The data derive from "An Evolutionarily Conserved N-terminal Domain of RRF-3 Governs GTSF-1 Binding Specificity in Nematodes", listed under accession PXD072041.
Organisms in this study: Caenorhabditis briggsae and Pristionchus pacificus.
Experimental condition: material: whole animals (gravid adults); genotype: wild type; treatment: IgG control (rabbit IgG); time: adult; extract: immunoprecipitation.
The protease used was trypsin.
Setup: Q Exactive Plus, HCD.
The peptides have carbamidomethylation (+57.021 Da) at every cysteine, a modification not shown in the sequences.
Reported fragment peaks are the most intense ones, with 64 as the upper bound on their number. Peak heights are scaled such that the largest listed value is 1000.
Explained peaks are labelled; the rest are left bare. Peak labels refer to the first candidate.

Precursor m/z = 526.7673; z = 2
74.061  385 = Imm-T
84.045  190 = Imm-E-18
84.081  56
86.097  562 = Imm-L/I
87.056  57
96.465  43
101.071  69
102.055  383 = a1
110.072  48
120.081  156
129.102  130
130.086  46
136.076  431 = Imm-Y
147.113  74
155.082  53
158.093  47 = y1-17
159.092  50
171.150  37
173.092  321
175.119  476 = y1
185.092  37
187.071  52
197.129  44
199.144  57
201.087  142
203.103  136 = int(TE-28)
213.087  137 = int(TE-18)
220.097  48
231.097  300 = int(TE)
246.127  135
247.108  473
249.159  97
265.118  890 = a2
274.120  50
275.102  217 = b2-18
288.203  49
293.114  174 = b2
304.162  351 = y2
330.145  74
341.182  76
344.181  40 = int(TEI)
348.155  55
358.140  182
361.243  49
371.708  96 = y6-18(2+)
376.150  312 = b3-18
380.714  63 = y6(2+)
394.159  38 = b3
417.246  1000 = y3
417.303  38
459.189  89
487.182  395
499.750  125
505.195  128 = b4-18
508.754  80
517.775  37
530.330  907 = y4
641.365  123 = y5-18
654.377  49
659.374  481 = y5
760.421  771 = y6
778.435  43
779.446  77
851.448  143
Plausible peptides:
#1 EYTEILER, 0.99
Calculated monoisotopic mass: 1051.5186 Da
Error: +1.4 ppm
Explained intensity: 69%
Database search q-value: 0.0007
Precursor neutral mass: 1051.520 Da
Order not fixed by the main ion series: E1-Y2